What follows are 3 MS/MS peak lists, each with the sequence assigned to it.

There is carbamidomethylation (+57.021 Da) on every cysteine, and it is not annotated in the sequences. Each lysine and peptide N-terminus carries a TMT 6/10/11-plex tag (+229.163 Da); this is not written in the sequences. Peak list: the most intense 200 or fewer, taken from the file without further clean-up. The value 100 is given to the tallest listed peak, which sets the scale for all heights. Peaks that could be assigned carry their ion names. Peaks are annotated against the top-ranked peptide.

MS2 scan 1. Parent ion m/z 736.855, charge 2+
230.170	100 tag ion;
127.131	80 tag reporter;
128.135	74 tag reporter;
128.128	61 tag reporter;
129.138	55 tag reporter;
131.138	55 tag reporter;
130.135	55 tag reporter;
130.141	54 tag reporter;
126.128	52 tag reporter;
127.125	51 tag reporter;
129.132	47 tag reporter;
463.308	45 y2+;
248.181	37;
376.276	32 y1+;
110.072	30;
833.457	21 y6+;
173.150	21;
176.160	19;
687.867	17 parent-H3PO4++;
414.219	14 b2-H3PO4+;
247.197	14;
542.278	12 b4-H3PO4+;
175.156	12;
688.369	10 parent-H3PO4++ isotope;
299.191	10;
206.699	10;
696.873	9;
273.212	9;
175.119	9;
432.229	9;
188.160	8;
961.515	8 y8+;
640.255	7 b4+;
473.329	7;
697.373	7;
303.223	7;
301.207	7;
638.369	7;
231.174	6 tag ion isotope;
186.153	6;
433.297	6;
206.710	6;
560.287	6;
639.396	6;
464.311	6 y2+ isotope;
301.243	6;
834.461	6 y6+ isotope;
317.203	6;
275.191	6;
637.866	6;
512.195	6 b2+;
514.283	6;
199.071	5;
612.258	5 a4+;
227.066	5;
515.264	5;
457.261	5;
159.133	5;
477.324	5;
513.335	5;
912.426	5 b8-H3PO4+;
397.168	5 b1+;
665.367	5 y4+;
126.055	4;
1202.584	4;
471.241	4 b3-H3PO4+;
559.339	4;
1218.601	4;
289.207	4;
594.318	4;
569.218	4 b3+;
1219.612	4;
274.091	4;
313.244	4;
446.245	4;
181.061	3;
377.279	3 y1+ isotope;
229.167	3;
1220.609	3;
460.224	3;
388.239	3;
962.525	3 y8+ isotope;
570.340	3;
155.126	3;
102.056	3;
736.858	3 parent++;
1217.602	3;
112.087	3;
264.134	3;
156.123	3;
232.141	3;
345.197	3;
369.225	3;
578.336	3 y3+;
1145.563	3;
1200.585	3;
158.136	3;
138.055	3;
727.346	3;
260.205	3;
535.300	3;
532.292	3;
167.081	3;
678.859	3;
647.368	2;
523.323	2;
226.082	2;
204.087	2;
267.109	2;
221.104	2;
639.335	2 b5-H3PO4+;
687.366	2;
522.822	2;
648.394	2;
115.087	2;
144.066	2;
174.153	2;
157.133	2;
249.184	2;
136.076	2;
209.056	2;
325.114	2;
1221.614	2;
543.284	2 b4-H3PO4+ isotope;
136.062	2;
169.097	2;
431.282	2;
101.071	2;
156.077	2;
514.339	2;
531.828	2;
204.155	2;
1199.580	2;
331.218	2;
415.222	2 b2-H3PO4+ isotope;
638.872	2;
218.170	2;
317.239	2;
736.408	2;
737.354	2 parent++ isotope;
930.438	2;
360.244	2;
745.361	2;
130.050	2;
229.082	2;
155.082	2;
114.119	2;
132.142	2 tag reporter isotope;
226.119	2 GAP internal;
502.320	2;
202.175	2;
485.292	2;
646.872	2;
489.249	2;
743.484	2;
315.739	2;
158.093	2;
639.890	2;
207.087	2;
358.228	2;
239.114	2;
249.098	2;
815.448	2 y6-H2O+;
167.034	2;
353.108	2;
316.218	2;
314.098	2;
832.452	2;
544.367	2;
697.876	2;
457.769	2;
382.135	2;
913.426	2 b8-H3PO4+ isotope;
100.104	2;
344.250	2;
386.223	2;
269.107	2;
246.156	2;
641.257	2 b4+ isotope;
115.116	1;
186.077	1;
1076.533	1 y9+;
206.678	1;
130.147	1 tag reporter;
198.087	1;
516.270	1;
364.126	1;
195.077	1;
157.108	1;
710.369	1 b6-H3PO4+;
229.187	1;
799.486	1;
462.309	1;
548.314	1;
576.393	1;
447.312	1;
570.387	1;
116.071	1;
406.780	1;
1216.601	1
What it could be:
1) S(ph)DGAPASDSK (confident)
Mods: phosphorylation on S1 | Intensity explained: 61% | Protein: Brain acid soluble protein 1 (BASP1, P80723) | Species: Homo sapiens | Measured neutral mass: 1471.695 Da

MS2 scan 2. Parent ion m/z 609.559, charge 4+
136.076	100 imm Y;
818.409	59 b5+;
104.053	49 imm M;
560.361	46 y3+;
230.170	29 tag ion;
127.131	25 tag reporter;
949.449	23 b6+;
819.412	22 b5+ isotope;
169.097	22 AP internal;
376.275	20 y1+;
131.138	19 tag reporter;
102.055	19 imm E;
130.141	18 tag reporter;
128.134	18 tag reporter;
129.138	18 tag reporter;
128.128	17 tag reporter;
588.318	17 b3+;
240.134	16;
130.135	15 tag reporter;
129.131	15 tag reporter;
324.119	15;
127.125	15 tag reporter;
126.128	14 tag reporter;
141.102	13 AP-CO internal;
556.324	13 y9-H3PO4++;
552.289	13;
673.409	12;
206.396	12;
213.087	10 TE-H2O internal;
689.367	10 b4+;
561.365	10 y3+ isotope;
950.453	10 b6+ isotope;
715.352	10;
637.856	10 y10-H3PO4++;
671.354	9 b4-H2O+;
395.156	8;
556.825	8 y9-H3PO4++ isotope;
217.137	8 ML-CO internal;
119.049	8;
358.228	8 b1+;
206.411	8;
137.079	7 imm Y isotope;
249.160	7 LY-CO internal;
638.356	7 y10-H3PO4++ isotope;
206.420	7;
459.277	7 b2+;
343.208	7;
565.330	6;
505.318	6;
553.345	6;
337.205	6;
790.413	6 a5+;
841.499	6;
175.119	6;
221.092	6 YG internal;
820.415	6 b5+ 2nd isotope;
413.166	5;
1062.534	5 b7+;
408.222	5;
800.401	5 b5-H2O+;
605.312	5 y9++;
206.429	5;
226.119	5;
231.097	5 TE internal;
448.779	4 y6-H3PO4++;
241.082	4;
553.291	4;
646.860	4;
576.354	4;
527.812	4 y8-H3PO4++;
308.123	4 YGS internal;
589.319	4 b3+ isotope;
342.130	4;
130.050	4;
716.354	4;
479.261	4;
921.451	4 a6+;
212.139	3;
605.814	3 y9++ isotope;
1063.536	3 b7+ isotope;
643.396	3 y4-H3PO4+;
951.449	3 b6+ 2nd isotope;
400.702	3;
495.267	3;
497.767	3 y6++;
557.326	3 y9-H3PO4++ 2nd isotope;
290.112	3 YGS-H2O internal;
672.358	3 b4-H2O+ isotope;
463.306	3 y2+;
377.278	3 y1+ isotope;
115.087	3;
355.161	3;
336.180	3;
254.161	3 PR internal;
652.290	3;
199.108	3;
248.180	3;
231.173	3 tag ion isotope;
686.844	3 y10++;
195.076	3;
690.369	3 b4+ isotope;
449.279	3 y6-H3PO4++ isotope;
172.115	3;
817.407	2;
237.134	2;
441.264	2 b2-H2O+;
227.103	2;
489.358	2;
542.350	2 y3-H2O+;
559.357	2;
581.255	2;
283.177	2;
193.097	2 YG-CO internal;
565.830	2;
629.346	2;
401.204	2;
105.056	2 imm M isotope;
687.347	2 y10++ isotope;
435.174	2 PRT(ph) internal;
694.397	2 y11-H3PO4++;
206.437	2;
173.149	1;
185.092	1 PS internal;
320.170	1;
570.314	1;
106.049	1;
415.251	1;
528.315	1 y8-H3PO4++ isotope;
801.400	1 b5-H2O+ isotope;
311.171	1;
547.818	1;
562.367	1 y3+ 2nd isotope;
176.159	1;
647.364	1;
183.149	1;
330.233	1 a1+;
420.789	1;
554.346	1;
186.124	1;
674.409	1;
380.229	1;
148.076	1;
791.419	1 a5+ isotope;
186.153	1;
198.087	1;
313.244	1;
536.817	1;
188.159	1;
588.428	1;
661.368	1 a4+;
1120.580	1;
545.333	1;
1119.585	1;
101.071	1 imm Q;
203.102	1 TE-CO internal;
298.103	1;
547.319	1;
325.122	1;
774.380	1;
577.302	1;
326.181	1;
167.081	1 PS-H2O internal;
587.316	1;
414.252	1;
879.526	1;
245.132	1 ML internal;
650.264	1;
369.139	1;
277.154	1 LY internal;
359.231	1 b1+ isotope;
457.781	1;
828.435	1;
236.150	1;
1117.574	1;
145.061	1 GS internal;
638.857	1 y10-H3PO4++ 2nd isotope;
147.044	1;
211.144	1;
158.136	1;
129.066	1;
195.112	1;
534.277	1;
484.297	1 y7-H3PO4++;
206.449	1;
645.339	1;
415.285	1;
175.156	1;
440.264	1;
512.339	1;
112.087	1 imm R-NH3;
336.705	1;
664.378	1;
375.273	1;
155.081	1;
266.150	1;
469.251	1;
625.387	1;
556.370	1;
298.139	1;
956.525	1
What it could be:
1) QTETEMLYGSAPRT(ph)PSK selected as M+1 (confident)
Mods: phosphorylation on T14 | Intensity explained: 73% | Protein: Protein regulator of cytokinesis 1 (PRC1, O43663) | Species: Homo sapiens | Measured neutral mass: 2434.207 Da (M+1 peak)

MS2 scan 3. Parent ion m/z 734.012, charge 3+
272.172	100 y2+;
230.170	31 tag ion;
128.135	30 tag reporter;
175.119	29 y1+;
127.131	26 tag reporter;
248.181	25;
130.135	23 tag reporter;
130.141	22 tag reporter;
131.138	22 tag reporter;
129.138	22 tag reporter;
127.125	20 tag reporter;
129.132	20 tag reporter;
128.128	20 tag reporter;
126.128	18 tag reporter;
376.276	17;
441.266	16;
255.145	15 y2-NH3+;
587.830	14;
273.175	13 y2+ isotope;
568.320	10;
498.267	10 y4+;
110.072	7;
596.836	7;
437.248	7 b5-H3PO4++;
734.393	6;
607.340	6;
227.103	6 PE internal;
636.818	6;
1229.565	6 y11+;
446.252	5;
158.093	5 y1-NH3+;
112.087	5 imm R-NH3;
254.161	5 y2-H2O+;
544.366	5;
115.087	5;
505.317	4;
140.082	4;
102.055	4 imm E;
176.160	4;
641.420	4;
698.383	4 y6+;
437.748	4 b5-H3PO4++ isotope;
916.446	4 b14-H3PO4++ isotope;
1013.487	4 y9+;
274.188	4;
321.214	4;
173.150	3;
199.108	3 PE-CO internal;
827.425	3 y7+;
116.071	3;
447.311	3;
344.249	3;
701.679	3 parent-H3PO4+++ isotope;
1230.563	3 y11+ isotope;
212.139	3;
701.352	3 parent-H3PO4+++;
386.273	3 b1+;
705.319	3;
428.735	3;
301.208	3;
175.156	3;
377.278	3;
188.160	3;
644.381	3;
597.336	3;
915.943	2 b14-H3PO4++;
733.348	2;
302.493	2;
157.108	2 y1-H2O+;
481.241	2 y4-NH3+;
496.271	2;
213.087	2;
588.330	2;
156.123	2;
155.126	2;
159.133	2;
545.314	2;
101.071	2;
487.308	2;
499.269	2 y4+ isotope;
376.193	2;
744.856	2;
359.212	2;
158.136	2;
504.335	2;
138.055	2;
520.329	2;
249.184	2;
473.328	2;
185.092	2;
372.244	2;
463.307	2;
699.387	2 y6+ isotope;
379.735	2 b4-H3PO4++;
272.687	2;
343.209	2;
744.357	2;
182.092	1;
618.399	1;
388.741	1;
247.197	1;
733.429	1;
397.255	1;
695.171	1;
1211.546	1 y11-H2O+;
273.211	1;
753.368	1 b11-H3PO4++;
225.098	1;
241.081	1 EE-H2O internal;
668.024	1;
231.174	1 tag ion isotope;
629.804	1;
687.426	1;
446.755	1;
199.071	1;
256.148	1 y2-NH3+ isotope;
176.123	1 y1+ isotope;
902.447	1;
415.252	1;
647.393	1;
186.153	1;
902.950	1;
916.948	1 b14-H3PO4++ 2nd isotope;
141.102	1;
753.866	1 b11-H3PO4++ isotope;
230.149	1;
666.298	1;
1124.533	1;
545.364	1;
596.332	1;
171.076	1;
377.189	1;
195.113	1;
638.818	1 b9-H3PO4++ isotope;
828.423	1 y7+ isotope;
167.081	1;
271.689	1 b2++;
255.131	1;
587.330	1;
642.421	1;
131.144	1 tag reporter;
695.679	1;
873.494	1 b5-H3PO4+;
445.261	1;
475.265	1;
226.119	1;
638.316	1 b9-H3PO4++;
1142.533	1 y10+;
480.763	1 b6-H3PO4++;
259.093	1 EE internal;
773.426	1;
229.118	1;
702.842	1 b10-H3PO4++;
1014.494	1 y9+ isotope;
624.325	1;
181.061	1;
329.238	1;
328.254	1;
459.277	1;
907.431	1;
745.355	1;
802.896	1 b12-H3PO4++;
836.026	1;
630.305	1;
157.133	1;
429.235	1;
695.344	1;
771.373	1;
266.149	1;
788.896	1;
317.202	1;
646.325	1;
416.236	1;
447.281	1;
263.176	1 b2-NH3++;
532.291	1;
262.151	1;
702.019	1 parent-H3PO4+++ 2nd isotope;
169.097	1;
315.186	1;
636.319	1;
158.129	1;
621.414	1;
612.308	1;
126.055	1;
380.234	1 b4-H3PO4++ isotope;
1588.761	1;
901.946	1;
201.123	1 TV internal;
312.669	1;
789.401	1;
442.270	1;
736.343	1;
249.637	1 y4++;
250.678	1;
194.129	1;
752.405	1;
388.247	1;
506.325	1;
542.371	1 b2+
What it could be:
1) RRFS(ph)DSEGEETVPEPR (probable)
2) RRFSDS(ph)EGEETVPEPR (unlikely)
The doubt is over which residue is modified.
Mods: phosphorylation on S4 | Intensity explained: 64% | Protein: Battenin (CLN3, Q13286) | Species: Homo sapiens | Measured neutral mass: 2199.014 Da

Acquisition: The origin of the sample is Homo sapiens. Cells digested with trypsin, TMT-labelled, phosphopeptide-enriched and fractionated; LC-MS/MS on a Q Exactive. Mass spectrometer used: Q Exactive.